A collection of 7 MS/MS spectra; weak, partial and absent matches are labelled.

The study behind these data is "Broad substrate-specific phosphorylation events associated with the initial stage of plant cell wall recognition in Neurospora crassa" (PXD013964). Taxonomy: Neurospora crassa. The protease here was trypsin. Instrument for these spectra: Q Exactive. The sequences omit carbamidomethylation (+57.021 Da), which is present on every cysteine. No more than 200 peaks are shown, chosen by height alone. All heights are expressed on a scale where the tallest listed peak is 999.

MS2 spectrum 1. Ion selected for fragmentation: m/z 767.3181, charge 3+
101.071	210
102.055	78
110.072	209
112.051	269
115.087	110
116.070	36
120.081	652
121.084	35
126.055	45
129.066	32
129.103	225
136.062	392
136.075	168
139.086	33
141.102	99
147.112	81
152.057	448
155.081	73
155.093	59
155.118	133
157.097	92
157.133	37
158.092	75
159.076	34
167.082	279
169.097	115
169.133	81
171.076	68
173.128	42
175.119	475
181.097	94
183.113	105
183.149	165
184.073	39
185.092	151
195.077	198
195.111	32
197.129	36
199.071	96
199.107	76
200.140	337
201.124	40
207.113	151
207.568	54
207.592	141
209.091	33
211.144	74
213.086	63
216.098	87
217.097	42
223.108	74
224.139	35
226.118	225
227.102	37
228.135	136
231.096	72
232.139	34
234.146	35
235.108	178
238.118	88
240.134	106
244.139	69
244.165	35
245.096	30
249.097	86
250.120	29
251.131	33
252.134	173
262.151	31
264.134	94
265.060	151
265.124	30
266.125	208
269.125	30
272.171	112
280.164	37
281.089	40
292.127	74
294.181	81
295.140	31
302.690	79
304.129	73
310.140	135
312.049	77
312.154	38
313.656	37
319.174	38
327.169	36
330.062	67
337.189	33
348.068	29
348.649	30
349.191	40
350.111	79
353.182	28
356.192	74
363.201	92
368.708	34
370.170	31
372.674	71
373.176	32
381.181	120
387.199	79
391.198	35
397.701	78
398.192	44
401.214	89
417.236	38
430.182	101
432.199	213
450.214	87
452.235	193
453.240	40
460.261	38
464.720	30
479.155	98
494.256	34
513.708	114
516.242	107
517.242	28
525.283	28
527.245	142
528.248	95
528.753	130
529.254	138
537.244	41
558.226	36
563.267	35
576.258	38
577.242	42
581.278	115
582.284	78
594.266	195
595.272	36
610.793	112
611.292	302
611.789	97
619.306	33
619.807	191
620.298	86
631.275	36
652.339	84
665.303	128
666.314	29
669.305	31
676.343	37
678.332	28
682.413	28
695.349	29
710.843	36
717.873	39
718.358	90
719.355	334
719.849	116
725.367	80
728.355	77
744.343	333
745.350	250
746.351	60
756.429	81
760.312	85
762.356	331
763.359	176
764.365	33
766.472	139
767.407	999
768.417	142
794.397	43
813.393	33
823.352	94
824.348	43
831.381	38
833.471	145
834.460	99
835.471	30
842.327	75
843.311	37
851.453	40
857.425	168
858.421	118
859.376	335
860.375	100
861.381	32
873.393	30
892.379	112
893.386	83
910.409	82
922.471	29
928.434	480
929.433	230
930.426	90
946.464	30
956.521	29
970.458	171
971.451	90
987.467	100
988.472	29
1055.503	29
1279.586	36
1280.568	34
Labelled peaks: 120.081 (Imm-F); 928.434 (y10-H3PO4); 175.119 (y1); 744.343 (y8-H2O); 762.356 (y8); 745.350 (y8-H2O isotope); 929.433 (y10-H3PO4 isotope); 226.118 (internal PAG); 432.199 (b4-H3PO4); 101.071 (Imm-Q); 110.072 (Imm-H); 266.125 (b2); 594.266 (y6); 763.359 (y8 isotope); 529.254 (b5-H3PO4); 528.753 (y11-H3PO4++); 665.303 (y7); 513.708 (y10++); 892.379 (b8-H2O); 823.352 (b7); 450.214 (y4); 216.098 (internal AGS); 249.097 (b2-NH3); 893.386 (b8-H2O isotope); 294.181 (internal PPV); 725.367 (b7-H3PO4); 158.092 (y1-NH3); 372.674 (y8-H2O++); 244.139 (y2-H2O); 746.351 (y8-H2O 2nd isotope); 824.348 (b7 isotope); 577.242 (y6-NH3); 217.097 (y4-NH3++); 537.244 (y5); 576.258 (y6-H2O); 319.174 (y3); 831.381 (y9-H3PO4); 313.656 (b6-H3PO4++); 595.272 (y6 isotope); 121.084 (Imm-F isotope); 764.365 (y8 2nd isotope); 373.176 (y8-H2O++ isotope); 262.151 (y2); 269.125 (y5++); 464.720 (y10-H3PO4++)
First choice: HQPS[Phospho]PPVSFSQPS[Phospho]PAGSMGSR isolated at M+2
Estimated confidence: very strong

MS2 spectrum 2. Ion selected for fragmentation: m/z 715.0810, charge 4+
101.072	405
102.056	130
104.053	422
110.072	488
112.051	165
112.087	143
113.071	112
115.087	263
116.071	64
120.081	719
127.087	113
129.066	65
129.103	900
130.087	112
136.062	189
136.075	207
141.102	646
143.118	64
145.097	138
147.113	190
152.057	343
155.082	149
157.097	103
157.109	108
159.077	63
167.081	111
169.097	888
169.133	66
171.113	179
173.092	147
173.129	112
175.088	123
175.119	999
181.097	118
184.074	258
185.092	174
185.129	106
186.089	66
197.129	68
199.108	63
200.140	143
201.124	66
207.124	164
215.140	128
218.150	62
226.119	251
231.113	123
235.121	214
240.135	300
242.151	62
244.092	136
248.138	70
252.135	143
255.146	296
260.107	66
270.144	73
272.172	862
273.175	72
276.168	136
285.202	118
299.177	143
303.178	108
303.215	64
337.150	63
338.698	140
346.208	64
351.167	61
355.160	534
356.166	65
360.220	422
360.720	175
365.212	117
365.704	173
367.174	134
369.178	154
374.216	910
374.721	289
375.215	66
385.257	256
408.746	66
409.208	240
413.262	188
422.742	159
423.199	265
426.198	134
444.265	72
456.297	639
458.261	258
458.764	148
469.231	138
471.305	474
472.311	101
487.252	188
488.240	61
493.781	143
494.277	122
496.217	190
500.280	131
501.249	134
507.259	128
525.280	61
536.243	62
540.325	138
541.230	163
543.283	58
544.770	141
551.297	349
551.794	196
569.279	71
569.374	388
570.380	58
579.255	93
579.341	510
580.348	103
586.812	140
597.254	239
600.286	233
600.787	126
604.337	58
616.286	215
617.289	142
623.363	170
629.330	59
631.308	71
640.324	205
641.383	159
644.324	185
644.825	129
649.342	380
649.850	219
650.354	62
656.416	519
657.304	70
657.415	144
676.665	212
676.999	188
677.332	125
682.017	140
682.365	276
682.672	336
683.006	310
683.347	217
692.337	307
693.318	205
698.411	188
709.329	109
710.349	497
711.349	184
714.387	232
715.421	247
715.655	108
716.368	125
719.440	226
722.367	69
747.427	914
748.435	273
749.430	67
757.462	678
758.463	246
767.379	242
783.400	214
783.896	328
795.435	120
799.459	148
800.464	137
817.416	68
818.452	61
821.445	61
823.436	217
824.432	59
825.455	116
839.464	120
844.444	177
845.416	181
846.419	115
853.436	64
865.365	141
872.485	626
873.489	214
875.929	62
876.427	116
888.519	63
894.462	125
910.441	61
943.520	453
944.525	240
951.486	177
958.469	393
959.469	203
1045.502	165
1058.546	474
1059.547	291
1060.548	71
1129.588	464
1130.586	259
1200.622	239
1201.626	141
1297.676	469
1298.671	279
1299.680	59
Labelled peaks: 175.119 (y1); 710.349 (b7); 110.072 (Imm-H); 471.305 (y4); 104.053 (Imm-M); 101.072 (Imm-Q); 692.337 (b7-H2O); 767.379 (b15-NH3++); 823.436 (b8); 496.217 (b5); 711.349 (b7 isotope); 951.486 (b10); 641.383 (y6-H3PO4); 155.082 (b2-H2O); 173.092 (b2); 112.087 (Imm-R-NH3); 469.231 (y8++); 540.325 (y5-H3PO4); 145.097 (a2); 367.174 (b4); 102.056 (Imm-E); 894.462 (b9); 175.088 (b4-H2O++); 795.435 (a8); 839.464 (y8-H3PO4); 285.202 (y2-H2O); 157.109 (y1-H2O); 472.311 (y4 isotope); 579.255 (b6-H2O); 303.215 (y2); 824.432 (b8 isotope)
First choice: TAGHETLIAGMQDKPSTT[Phospho]PTTS[Phospho]PAKR isolated at M+1
Estimated confidence: weak
Other candidates: TAGHETLIAGMQDKPS[Phospho]TTPTTS[Phospho]PAKR isolated at M+1 (very weak); TAGHETLIAGMQDKPST[Phospho]TPTTS[Phospho]PAKR isolated at M+1 (very weak)
Too few site-determining ions to place the modification firmly.

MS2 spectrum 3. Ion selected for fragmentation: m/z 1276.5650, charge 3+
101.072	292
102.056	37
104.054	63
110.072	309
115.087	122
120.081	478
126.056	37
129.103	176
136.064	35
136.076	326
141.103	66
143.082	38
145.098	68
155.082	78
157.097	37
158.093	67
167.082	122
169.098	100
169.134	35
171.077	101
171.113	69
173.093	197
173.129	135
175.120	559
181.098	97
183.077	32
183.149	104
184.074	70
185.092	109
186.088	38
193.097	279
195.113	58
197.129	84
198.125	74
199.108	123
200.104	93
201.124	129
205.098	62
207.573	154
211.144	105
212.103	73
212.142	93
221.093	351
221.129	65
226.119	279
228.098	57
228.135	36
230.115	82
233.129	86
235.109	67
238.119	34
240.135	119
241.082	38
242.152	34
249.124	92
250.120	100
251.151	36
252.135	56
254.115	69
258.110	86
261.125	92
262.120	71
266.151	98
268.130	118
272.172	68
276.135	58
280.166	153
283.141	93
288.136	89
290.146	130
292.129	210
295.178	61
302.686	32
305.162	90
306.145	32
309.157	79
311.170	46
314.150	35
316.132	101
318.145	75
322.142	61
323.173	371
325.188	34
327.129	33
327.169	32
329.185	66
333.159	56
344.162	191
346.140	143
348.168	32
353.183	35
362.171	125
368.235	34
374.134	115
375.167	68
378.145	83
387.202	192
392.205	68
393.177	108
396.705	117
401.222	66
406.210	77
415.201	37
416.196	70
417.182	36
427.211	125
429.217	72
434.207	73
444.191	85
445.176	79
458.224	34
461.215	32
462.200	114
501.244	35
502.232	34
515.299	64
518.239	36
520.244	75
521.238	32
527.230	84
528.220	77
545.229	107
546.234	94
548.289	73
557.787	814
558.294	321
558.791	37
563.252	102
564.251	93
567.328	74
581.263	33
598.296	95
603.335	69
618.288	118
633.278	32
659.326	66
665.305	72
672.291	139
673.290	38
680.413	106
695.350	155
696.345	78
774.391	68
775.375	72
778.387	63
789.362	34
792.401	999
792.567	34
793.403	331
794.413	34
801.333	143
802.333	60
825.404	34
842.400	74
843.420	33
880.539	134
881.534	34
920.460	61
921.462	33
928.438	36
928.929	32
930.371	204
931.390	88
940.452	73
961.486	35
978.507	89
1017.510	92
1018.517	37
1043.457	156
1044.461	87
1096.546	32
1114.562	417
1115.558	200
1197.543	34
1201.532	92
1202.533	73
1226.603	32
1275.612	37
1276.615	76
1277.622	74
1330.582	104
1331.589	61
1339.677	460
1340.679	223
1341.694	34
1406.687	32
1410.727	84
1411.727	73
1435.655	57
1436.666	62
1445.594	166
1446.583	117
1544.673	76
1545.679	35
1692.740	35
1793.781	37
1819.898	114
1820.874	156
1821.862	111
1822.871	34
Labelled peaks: 175.120 (y1); 120.081 (Imm-F); 221.093 (b2); 136.076 (Imm-Y); 110.072 (Imm-H); 101.072 (Imm-Q); 193.097 (a2); 292.129 (b3); 930.371 (y7); 1445.594 (y12); 1043.457 (y8); 801.333 (y6); 672.291 (y5); 290.146 (y2); 362.171 (internal FVD); 427.211 (y3); 462.200 (b5-H2O); 393.177 (b4); 1330.582 (y11); 563.252 (b6-H2O); 564.251 (b6-H2O isotope); 1201.532 (y10); 288.136 (internal GFT-H2O); 1044.461 (y8 isotope); 378.145 (internal PLS[Phospho]); 1544.673 (y13); 1202.533 (y32+++); 434.207 (internal QGFT); 375.167 (b4-H2O); 158.093 (y1-NH3); 104.054 (Imm-M); 205.098 (y3-H2O++); 1331.589 (y11 isotope); 802.333 (y6 isotope); 333.159 (internal ANF); 673.290 (y5 isotope); 102.056 (Imm-E); 1545.679 (y13 isotope); 581.263 (b6); 306.145 (internal GFT); 461.215 (internal QANF)
First choice: GYATSTPLS[Phospho]PSVQANFQGFTFVDESALEENMHDR isolated at M+2
Estimated confidence: weak
Other candidates: GYATSTPLSPSVQANFQGFT[Phospho]FVDESALEENMHDR isolated at M+2 (very weak); GYATST[Phospho]PLSPSVQANFQGFTFVDESALEENMHDR isolated at M+2 (very weak); GYATSTPLSPS[Phospho]VQANFQGFTFVDESALEENMHDR isolated at M+2 (very weak)
Too few site-determining ions to place the modification firmly.

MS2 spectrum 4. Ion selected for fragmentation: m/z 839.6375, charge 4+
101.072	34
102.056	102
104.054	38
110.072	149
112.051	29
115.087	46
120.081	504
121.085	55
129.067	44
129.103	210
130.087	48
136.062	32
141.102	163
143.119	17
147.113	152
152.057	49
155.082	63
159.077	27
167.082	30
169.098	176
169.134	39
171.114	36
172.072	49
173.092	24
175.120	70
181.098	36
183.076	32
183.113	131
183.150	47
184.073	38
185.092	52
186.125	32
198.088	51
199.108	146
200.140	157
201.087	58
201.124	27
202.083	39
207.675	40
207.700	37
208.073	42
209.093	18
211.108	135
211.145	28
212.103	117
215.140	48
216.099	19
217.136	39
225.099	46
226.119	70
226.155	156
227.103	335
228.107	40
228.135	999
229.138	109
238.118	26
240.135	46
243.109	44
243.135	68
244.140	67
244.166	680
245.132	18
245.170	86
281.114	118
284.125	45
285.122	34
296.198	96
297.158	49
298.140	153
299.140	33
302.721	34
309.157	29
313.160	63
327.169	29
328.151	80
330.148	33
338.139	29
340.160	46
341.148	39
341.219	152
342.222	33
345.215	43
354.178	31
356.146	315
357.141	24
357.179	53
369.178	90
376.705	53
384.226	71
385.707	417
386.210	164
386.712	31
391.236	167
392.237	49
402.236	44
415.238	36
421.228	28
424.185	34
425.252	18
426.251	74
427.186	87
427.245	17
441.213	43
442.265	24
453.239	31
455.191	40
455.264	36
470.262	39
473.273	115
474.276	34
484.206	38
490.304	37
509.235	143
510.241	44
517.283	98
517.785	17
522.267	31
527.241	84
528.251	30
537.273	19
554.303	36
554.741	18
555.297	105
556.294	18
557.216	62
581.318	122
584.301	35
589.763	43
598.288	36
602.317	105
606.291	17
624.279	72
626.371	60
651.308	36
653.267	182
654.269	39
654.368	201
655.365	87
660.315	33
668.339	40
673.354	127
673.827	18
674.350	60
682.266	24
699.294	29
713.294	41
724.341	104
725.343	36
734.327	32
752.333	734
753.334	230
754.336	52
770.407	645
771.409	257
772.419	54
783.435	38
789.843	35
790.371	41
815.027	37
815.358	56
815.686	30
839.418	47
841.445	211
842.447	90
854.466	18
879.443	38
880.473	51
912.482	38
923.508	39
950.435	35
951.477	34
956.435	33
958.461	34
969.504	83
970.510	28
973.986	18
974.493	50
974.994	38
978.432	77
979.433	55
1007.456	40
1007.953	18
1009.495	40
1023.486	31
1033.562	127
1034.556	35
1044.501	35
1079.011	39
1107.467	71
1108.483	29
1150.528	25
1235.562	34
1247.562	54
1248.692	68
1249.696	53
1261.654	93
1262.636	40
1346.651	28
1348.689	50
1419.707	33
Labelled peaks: 228.135 (y5-H2O++); 752.333 (b6); 244.166 (y2); 770.407 (y8); 385.707 (y8++); 227.103 (internal PE); 356.146 (internal PEE); 771.409 (y8 isotope); 753.334 (b6 isotope); 841.445 (y9); 129.103 (y1-H2O); 653.267 (b5); 169.098 (internal PA); 386.210 (y8++ isotope); 141.102 (internal PA-CO); 226.155 (y2-H2O); 298.140 (internal PAE); 147.113 (y1); 110.072 (Imm-H); 199.108 (internal TP); 183.113 (internal IS-H2O); 673.354 (y7); 473.273 (y5); 602.317 (y6); 724.341 (a6); 102.056 (Imm-E); 369.178 (internal APAE); 842.447 (y9 isotope); 427.186 (internal PEEA); 245.170 (y2 isotope); 969.504 (y11); 978.432 (b8); 426.251 (b4-H3PO4); 384.226 (y4-H2O); 1107.467 (b9); 243.135 (internal LE); 313.160 (b3-H3PO4); 201.087 (internal EA); 815.358 (b24+++ isotope); 979.433 (b8 isotope); 772.419 (y8 2nd isotope); 376.705 (y8-H2O++); 754.336 (b6 2nd isotope); 198.088 (internal AGS-H2O); 297.158 (internal GAAP); 172.072 (internal GN); 215.140 (internal LE-CO); 130.087 (y1-NH3); 240.135 (internal AAP); 225.099 (internal SH); 284.125 (internal PAD); 129.067 (internal AG); 243.109 (internal NGA); 402.236 (y4); 589.763 (b10++); 345.215 (y3); 455.191 (internal PADGN); 228.107 (internal PE isotope); 1009.495 (b9-H3PO4); 1007.456 (b19++); 654.269 (b5 isotope); 341.148 (internal PADG); 202.083 (internal NS); 912.482 (y10); 184.073 (internal NS-H2O); 484.206 (internal PEEAG); 815.027 (b24+++); 725.343 (a6 isotope); 171.114 (internal TP-CO); 455.264 (y5-H2O); 181.098 (internal TP-H2O); 584.301 (y6-H2O); 950.435 (a8); 958.461 (b19-H3PO4++); 474.276 (y5 isotope); 101.072 (internal AG-CO); 299.140 (internal PAE isotope); 183.076 (internal EA-H2O); 734.327 (b6-H2O); 386.712 (y8++ 2nd isotope); 815.686 (b24+++ 2nd isotope); 327.169 (internal AGTP); 421.228 (y9++); 970.510 (y11 isotope); 159.077 (internal SA); 201.124 (internal IS); 173.092 (internal EA-CO); 216.099 (internal AGS); 1007.953 (b19++ isotope); 209.093 (internal PE-H2O)
First choice: RSS[Phospho]LEVPEEAGSAISHPADGNSNGAAPAEAGTPK isolated at M+1
Estimated confidence: weak
Other candidates: RS[Phospho]SLEVPEEAGSAISHPADGNSNGAAPAEAGTPK isolated at M+1 (weak); RS[Phospho]SLEVPEEAGSAISHPADGNSN[Deamidated]GAAPAEAGTPK (very weak)

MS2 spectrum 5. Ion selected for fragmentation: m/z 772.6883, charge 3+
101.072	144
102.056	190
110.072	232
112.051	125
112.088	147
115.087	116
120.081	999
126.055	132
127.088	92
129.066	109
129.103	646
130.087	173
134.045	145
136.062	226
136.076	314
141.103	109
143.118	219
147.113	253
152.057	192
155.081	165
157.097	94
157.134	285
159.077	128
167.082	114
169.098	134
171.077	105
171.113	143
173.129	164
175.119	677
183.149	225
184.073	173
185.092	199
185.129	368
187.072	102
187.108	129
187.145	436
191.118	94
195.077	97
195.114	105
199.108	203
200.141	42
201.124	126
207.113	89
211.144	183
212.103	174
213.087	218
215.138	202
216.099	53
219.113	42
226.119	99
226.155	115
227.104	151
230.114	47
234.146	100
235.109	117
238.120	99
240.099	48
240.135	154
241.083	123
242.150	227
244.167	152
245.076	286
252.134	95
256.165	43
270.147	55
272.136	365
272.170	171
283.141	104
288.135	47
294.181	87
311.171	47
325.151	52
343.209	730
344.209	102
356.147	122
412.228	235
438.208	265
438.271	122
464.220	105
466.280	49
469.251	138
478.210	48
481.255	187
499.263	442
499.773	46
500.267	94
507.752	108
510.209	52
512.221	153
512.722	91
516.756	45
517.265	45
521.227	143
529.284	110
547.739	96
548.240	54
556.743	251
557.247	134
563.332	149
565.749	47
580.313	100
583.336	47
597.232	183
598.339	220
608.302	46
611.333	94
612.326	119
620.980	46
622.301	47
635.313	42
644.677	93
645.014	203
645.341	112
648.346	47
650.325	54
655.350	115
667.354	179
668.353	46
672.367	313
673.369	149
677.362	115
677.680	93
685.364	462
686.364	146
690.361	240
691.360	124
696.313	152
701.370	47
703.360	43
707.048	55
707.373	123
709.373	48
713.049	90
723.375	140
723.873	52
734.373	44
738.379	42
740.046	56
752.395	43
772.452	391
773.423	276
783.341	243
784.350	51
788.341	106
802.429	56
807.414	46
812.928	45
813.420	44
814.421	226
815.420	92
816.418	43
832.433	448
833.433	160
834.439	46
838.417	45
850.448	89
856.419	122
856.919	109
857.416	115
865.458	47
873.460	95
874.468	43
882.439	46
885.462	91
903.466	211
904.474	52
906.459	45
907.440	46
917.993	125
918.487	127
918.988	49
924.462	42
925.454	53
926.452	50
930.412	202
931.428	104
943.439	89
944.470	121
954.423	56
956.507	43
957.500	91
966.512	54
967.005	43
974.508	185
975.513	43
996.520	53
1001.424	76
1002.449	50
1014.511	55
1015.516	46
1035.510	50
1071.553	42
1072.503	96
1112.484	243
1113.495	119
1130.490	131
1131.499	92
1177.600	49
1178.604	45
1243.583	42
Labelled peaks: 120.081 (Imm-F); 343.209 (y3); 175.119 (y1); 685.364 (y7-H3PO4); 832.433 (y8-H3PO4); 499.263 (y5-H3PO4); 187.145 (a2); 556.743 (b11-H2O++); 1112.484 (b11-H2O); 783.341 (y7); 690.361 (b7-H3PO4); 412.228 (y4-H3PO4); 110.072 (Imm-H); 598.339 (y6-H3PO4); 903.466 (y9-H3PO4); 930.412 (y8); 215.138 (b2); 974.508 (y10-H3PO4); 597.232 (y5); 833.433 (y8-H3PO4 isotope); 696.313 (y6); 244.167 (a3); 112.088 (Imm-R-NH3); 686.364 (y7-H3PO4 isotope); 521.227 (b10-H2O++); 557.247 (b11-H2O++ isotope); 1130.490 (b11); 691.360 (b7-H3PO4 isotope); 856.419 (y17-H3PO4++); 1113.495 (b11-H2O isotope); 857.416 (y17-H3PO4++ 2nd isotope); 856.919 (y17-H3PO4++ isotope); 788.341 (b7); 344.209 (y3 isotope); 1072.503 (y10); 500.267 (y5-H3PO4 isotope); 1131.499 (b11 isotope); 954.423 (b9-H2O); 904.474 (y9-H3PO4 isotope); 510.209 (y4); 784.350 (y7 isotope); 622.301 (b12++); 565.749 (b11++); 834.439 (y8-H3PO4 2nd isotope); 516.756 (b11-H3PO4++); 975.513 (y10-H3PO4 isotope); 256.165 (internal ALA); 1243.583 (b12)
First choice: TLGPHTT[Phospho]PSSALAAFSVSS[Phospho]PAR isolated at M+1
Estimated confidence: moderate
Other candidates: TLGPHT[Phospho]TPSSALAAFSVSS[Phospho]PAR isolated at M+1 (very weak)
Too few site-determining ions to place the modification firmly.

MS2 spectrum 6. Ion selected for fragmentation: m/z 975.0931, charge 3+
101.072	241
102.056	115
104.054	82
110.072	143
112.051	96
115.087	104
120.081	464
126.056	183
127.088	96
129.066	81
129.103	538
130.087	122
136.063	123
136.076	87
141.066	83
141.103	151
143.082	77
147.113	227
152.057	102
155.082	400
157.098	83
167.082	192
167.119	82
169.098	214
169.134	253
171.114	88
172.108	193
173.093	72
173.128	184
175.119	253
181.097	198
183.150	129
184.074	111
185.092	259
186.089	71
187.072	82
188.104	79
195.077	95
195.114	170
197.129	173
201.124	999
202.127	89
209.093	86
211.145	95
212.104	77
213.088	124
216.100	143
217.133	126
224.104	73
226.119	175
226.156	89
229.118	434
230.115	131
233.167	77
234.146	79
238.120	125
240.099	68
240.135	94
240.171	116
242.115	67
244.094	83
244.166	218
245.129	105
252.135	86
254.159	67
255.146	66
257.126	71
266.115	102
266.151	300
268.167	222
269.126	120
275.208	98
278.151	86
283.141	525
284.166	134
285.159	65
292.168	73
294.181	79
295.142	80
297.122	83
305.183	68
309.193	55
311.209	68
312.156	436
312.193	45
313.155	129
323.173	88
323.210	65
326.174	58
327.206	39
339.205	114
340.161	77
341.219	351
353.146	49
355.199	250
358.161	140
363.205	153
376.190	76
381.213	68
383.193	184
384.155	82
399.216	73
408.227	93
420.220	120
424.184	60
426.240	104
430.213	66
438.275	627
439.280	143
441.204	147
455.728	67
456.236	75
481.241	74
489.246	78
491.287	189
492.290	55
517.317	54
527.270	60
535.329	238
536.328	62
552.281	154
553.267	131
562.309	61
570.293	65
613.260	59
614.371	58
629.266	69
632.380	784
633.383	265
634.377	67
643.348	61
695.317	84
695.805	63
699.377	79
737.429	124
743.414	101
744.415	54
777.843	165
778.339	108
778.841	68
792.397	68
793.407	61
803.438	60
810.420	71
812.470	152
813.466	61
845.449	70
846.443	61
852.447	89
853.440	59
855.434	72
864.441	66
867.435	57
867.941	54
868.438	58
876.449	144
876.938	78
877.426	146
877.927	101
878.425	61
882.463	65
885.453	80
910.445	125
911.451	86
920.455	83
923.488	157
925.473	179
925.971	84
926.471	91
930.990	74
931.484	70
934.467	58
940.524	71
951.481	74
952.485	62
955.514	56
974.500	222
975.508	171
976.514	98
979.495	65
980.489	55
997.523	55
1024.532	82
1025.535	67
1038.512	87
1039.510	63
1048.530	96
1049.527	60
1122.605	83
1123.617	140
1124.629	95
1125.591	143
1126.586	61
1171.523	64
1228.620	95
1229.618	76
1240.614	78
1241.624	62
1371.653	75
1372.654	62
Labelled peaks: 201.124 (a2); 129.103 (y1-H2O); 120.081 (Imm-F); 312.156 (internal PVD); 229.118 (b2); 355.199 (internal SAPV); 101.072 (Imm-Q); 147.113 (y1); 268.167 (internal APV); 491.287 (y4); 383.193 (internal APVD); 923.488 (y8); 441.204 (b4-H2O); 877.426 (y16++); 1125.591 (y10); 358.161 (b3); 737.429 (y6); 130.087 (y1-NH3); 102.056 (Imm-E); 877.927 (y16++ isotope); 275.208 (y2); 852.447 (y7); 202.127 (a2 isotope); 1024.532 (y9); 104.054 (Imm-M); 1240.614 (y11); 1371.653 (y12); 1025.535 (y9 isotope); 1372.654 (y12 isotope); 1241.624 (y11 isotope); 878.425 (y16++ 2nd isotope); 1126.586 (y10 isotope); 492.290 (y4 isotope)
First choice: DLETAS[Phospho]AQDSAPVDAMDTTADFVSEKK isolated at M+1
Estimated confidence: weak
Other candidates: DLETASAQDS[Phospho]APVDAMDTTADFVSEKK isolated at M+1 (very weak); DLET[Phospho]ASAQDSAPVDAMDTTADFVSEKK isolated at M+1 (very weak)
Too few site-determining ions to place the modification firmly.

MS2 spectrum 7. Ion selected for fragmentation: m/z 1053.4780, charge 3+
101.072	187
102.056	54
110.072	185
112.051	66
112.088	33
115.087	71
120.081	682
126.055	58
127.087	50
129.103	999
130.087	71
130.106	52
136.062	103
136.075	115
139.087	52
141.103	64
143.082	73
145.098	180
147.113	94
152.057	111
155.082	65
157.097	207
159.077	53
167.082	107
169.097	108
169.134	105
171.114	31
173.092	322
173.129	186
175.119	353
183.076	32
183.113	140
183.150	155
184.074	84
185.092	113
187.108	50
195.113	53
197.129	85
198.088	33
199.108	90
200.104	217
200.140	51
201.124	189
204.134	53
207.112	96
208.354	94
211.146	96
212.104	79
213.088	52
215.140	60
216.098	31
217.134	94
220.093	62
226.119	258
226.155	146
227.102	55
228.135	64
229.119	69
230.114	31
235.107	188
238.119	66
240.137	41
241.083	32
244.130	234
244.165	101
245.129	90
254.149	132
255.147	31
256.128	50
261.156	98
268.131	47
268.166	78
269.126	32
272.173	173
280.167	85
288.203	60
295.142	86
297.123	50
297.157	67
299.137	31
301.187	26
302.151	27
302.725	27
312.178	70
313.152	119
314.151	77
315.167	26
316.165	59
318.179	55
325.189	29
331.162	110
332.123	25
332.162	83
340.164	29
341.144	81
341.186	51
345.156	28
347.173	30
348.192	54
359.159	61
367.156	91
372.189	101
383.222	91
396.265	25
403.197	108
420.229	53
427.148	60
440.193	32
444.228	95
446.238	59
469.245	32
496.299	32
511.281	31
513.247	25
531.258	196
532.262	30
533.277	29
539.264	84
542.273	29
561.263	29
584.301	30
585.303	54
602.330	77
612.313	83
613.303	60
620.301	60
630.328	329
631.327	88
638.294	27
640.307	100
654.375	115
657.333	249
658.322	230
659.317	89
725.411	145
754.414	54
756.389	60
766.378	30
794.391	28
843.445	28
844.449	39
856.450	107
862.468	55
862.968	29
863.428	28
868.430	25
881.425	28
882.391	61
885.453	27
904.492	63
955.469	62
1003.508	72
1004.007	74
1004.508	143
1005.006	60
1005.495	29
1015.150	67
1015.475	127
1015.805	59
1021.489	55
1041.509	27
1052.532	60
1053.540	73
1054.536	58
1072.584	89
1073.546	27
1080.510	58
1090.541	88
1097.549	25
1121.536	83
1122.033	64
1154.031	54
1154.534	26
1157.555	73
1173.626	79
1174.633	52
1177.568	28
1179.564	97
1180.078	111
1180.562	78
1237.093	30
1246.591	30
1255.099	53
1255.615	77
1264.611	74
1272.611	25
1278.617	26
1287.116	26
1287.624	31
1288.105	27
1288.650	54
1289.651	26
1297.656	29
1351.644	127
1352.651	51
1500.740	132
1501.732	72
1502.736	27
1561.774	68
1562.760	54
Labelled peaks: 129.103 (a2); 120.081 (Imm-F); 175.119 (y1); 226.119 (b3-H2O); 244.130 (b3); 157.097 (b2); 110.072 (Imm-H); 272.173 (y2); 1500.740 (y14); 331.162 (a4); 1072.584 (y10); 341.144 (b4-H2O); 1173.626 (y11); 268.166 (internal PVA); 1501.732 (y14 isotope); 904.492 (y8); 359.159 (b4); 348.192 (internal LFS); 585.303 (b6 isotope); 1288.650 (y12); 754.414 (b8); 102.056 (Imm-E); 139.087 (b2-H2O); 130.106 (a2 isotope); 1174.633 (y11 isotope); 341.186 (internal DKP); 112.088 (Imm-R-NH3); 469.245 (b5-H2O); 255.147 (y2-NH3); 1287.624 (y24-H3PO4++ isotope); 584.301 (b6); 1502.736 (y14 2nd isotope); 1287.116 (y24-H3PO4++); 1289.651 (y12 isotope); 396.265 (internal KPVA)
First choice: GVSDKPVAPEEM[Oxidation]S[Phospho]PHPDDTPAPLFSTSPR isolated at M+1
Estimated confidence: strong